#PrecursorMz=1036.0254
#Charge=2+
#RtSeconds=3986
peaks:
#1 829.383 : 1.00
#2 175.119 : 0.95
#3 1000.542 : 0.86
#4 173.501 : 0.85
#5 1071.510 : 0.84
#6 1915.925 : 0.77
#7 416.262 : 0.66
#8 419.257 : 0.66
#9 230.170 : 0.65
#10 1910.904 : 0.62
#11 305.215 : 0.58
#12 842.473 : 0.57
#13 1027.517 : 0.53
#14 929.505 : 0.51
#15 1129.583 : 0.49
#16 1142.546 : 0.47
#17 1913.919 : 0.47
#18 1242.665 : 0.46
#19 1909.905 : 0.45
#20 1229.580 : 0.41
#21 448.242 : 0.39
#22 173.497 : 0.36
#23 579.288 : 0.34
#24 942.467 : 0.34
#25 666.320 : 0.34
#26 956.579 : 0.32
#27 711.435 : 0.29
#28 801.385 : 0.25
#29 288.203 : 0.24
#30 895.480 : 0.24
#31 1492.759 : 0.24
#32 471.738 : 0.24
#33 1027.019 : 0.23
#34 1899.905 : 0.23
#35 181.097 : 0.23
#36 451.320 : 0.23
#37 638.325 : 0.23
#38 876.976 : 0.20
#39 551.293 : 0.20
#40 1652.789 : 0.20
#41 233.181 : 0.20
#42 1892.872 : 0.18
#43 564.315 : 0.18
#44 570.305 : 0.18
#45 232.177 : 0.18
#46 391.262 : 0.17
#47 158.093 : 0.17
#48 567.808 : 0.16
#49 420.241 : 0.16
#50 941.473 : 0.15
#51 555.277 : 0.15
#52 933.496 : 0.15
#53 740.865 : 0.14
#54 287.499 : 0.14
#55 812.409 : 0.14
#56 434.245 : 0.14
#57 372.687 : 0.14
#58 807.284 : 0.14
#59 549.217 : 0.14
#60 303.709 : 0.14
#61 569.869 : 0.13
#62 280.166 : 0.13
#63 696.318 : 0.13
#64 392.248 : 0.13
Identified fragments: 158.093 y1-17, 175.119 y1, 288.203 y2, 305.215 whole tag, 391.262 a1, 416.262 y3, 419.257 b1, 551.293 a2, 555.277 internal PSLEQ, 579.288 b2, 638.325 a3, 666.320 b3, 801.385 a4, 829.383 b4, 842.473 y7, 929.505 y8, 942.467 b5, 1000.542 y9, 1027.019 p-18^2, 1027.517 p-17^2, 1071.510 b6, 1129.583 y10, 1142.546 b7, 1229.580 b8, 1242.665 y11, 1492.759 y13, 1652.789 y14
Proposed peptide: [TMTpro]-NC[Carbamidomethyl]SYLEASPSLEQLR [99%]
PTMs: a TMTpro tag on the N-terminus and carbamidomethylation on C2 | Molecular formula: C82[13C]7H144N22[15N]2O30S | Calculated mass: 2070.0376 Da | Backbone bonds with an ion: 11 of 14 | Observed mass: 2070.036 Da | Order taken from the database: P9-E12

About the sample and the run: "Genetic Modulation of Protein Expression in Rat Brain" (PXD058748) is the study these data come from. This one is from Rattus norvegicus. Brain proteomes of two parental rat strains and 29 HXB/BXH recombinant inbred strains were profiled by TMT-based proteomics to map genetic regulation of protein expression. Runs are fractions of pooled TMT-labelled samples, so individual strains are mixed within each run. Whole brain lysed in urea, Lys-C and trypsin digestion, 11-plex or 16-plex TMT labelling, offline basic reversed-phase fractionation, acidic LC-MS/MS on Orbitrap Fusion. The sample: material: whole brain. Protein digestion was performed with trypsin. The measurements used Orbitrap Fusion as the mass spectrometer and HCD for fragmentation.